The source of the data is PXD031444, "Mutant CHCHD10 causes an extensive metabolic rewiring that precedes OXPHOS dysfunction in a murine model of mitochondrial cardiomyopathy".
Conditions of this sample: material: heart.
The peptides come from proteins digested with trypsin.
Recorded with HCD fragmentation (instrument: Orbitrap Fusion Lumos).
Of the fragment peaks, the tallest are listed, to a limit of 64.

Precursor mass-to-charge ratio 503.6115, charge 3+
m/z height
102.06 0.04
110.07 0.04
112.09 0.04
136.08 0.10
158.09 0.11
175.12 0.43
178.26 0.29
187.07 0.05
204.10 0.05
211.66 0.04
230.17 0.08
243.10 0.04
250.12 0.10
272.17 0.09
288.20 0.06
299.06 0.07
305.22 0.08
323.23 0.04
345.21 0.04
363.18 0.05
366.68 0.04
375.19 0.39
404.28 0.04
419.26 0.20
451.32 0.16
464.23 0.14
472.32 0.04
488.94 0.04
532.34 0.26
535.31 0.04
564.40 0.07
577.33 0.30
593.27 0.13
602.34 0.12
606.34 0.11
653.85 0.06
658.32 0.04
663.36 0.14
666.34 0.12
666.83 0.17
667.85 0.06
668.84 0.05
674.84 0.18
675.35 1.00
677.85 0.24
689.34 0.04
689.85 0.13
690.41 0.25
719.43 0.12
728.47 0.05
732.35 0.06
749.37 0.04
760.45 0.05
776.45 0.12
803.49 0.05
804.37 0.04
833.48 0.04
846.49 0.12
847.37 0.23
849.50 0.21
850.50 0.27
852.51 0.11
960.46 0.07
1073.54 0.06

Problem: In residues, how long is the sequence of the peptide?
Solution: It has 10 residues.

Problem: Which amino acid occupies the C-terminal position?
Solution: Arginine, symbol R.

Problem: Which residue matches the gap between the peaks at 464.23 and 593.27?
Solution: The gap amounts to 129.04; the matching residue is glutamate (E) at residue mass 129.04.

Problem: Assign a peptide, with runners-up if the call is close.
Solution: [+304.2071]-NLIDRETGMR
Estimated probability: 0.99

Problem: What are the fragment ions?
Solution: imm E (102.06), imm R-NH3 (112.09), y1-NH3 (158.09), y1 (175.12), whole tag (305.22), y3 (363.18), y6-NH3++ (366.68), y6++ (375.19), b1 (419.26), y4 (464.23), b2 (532.34), y5 (593.27), b8++ (602.34), y6-NH3 (732.35), y6 (749.37), b4 (760.45), y7-NH3 (847.37), y8-NH3 (960.46), y9-NH3 (1073.54)